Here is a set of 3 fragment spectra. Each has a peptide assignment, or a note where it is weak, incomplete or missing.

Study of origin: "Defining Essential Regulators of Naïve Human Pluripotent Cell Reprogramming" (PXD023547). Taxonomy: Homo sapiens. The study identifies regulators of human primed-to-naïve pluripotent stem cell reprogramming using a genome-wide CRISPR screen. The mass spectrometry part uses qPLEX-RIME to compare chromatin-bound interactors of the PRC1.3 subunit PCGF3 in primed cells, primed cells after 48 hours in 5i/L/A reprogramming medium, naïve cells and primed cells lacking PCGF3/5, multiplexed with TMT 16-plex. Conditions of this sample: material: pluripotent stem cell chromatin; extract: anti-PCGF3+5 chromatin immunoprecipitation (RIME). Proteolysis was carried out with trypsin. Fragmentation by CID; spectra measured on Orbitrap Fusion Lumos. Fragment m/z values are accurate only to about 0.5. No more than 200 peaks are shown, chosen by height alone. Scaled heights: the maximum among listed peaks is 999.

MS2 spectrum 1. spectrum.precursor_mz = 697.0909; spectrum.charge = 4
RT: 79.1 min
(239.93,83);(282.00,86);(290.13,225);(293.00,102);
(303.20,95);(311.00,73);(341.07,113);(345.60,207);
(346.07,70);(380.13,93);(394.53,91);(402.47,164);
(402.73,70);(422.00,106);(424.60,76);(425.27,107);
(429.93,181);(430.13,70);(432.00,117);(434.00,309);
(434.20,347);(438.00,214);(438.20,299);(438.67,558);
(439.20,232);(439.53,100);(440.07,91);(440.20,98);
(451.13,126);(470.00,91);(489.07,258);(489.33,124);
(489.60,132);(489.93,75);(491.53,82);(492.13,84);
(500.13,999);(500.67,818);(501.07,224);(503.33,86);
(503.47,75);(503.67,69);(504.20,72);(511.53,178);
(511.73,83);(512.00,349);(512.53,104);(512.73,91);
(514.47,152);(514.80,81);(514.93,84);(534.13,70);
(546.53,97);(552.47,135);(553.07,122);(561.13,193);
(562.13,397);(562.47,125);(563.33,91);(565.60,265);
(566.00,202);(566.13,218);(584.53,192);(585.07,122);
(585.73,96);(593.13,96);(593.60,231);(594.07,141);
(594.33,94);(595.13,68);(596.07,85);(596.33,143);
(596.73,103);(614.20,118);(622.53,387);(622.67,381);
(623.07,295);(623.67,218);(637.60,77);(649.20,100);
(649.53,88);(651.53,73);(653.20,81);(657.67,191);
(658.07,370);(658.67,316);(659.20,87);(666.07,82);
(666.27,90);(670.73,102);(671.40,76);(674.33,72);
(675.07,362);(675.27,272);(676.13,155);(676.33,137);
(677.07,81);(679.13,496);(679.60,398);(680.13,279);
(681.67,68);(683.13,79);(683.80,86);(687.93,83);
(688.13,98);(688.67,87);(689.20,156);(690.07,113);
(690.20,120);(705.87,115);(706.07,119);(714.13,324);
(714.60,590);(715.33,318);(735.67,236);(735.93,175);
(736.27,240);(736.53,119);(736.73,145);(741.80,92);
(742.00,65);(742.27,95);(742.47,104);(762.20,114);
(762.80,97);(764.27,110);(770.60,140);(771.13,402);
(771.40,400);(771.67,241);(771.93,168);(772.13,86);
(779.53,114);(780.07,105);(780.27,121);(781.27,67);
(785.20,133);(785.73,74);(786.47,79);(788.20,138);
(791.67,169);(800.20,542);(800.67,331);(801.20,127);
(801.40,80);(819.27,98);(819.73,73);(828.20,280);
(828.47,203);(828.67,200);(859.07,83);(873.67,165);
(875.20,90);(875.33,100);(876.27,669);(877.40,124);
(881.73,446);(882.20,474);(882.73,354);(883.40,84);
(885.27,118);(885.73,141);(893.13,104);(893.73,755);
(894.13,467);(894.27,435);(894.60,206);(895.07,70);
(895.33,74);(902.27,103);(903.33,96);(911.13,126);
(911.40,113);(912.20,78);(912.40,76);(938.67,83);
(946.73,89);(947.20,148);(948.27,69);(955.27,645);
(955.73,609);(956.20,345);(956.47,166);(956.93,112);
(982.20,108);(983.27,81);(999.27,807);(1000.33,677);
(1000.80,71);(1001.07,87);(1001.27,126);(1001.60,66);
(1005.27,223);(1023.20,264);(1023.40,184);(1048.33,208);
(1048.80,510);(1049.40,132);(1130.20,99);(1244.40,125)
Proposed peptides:
1. (+304.21)-EQQN(+0.98)AFYEILNMPNLNEEQR | 70%
2. (+304.21)-EQQ(+0.98)NAFYEILNMPNLNEEQR | 10%
Identified fragments (best match): y3 432.00, b1 434.20, a2 534.13, y4 561.13, b2 562.13, y10^2 622.53, y5 675.07, y11^2 679.13, y12^2 735.67, b10^2 771.40, y6 788.20, y13^2 800.20, b11^2 828.47, b5 876.27, b5 13C 877.40, y14^2 882.20, b12^2 893.73, y7 902.27, y15^2 955.27, y8 999.27, b6 1023.20, y17^2 1048.80, y10 1244.40

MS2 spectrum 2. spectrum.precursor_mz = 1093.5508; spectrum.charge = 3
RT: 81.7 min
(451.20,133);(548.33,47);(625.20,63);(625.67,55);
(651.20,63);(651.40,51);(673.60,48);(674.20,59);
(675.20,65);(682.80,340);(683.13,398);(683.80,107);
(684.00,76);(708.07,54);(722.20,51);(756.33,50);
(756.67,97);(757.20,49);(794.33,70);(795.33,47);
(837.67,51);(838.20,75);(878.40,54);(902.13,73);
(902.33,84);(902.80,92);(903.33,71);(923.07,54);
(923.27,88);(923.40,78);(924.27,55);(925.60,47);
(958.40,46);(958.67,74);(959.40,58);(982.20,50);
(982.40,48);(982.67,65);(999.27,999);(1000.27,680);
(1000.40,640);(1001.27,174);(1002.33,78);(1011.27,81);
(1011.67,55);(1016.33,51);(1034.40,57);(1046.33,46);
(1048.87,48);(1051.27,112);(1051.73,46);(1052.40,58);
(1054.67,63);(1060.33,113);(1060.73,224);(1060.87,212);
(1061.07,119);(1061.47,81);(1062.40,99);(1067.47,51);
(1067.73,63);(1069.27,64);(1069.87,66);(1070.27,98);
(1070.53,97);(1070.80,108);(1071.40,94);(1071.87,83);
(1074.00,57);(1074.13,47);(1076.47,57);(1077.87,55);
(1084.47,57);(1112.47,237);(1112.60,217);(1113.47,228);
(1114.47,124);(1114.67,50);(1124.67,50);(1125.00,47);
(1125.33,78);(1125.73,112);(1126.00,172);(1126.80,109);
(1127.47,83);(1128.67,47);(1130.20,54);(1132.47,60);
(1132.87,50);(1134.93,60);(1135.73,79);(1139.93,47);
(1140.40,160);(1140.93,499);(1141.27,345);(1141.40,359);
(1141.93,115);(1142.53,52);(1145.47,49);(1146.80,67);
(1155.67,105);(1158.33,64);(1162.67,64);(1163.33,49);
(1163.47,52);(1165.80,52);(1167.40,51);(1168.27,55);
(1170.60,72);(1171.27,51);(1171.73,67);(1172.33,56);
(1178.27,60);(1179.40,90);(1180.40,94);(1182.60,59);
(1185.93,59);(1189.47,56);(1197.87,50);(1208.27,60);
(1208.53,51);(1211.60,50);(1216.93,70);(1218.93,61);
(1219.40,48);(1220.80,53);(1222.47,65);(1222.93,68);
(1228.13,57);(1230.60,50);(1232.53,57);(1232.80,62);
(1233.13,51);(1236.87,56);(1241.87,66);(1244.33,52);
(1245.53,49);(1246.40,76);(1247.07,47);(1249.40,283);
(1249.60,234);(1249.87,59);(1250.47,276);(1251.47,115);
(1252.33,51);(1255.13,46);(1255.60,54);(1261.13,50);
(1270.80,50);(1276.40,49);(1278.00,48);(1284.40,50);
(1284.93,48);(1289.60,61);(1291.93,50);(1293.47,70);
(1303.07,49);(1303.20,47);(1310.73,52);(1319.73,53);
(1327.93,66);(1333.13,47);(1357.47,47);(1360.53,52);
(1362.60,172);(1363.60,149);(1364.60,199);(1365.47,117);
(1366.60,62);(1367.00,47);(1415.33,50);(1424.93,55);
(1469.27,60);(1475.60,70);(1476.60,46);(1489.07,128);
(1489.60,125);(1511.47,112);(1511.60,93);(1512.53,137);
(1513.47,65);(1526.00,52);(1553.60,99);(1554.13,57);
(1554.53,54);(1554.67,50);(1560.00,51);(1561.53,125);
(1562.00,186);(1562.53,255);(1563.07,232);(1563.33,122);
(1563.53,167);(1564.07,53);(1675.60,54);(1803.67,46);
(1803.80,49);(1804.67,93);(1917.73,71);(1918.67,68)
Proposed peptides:
1. (+304.21)-FNK(+100.02)EQQNAFYEILHLPNLNEEQR | 85%
PTMs: a TMTpro tag on the N-terminus and succinylation on K3
Molecular formula: C140[13C]7H221N37[15N]2O46
Intensity explained: 24%
Protein match: Immunoglobulin G-binding protein A (spa, P38507)
Protein's organism: Staphylococcus aureus
Identified fragments: y5 675.20, b8^2 683.13, b9^2 756.67, y7 902.33, b11^2 902.80, b4 923.27, y8 999.27, y8 13C 1000.27, b5 1051.27, y9 1112.47, b15^2 1140.93, b6 1179.40, y10 1249.40, y11 1362.60, y11 13C 1363.60, b8 1364.60, b8 13C 1365.47, b21^2 1489.07, b9 1511.47, b11 1803.80

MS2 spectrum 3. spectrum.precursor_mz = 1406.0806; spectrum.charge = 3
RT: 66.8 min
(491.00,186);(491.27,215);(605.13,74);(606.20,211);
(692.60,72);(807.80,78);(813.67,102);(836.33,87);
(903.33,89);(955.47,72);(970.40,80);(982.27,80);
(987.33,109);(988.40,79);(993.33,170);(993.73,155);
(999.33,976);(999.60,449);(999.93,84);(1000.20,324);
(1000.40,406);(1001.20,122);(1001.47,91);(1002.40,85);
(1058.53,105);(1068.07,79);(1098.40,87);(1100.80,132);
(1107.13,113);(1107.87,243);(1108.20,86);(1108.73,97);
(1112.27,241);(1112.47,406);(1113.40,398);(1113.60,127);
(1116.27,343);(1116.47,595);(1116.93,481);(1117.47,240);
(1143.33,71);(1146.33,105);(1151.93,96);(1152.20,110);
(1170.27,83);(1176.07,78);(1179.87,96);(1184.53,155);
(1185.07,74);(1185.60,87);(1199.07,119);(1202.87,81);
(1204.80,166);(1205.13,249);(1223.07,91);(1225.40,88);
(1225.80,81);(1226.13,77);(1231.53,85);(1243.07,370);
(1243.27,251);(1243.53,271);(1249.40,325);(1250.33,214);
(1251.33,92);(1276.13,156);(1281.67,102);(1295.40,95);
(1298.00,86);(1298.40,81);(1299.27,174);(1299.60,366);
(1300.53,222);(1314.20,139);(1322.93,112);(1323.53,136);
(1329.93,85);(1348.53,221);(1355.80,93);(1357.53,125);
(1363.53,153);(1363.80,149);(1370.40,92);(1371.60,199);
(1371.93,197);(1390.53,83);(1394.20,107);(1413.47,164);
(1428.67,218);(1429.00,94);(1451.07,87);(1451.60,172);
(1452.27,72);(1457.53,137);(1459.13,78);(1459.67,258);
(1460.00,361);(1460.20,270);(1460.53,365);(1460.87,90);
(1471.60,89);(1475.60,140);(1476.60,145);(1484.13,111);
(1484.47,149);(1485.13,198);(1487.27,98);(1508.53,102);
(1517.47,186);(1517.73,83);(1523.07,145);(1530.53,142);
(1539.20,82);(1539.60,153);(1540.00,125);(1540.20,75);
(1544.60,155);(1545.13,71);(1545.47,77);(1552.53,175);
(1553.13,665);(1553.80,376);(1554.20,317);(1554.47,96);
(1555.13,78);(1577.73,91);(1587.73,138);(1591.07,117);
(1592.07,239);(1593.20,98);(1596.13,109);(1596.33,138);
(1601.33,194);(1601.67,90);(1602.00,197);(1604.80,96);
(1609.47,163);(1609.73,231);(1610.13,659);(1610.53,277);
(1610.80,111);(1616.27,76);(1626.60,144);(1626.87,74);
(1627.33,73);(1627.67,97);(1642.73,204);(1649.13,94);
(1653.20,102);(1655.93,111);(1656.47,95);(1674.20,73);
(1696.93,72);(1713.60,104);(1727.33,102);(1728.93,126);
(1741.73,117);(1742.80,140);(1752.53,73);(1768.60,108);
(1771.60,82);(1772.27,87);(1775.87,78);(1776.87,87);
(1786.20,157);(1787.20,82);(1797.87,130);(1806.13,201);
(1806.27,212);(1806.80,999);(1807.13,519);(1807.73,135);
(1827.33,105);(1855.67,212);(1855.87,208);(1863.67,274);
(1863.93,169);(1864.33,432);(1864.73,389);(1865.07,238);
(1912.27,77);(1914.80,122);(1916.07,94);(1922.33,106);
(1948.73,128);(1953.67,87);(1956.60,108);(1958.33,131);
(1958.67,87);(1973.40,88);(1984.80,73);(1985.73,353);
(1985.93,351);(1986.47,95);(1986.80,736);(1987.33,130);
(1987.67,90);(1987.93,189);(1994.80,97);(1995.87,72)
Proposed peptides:
1. (+304.21)-ADNK(+304.21)FNK(+304.21)EQQN(+0.98)AFYEILHLPNLNEEQR | 30%
2. (+304.21)-ADNK(+304.21)FN(+0.98)K(+304.21)EQQNAFYEILHLPNLNEEQR | 15%
3. (+304.21)-ADN(+0.98)K(+304.21)FNK(+304.21)EQQNAFYEILHLPNLNEEQR | 15%
Identified fragments (best match): b2 491.27, b3 605.13, y16^2 993.33, y8 999.33, y9 1112.47, b11^2 1116.47, b5 1184.53, b13^2 1225.40, y20^2 1243.53, y10 1249.40, y10 13C 1250.33, y21^2 1460.00, y12 1475.60, y12 13C 1476.60, b17^2 1484.47, b18^2 1553.13, y13 1604.80, b19^2 1609.47, b22^2 1771.60, y24^2 1806.80, y25^2 1863.67, y15 1914.80, y16 1985.73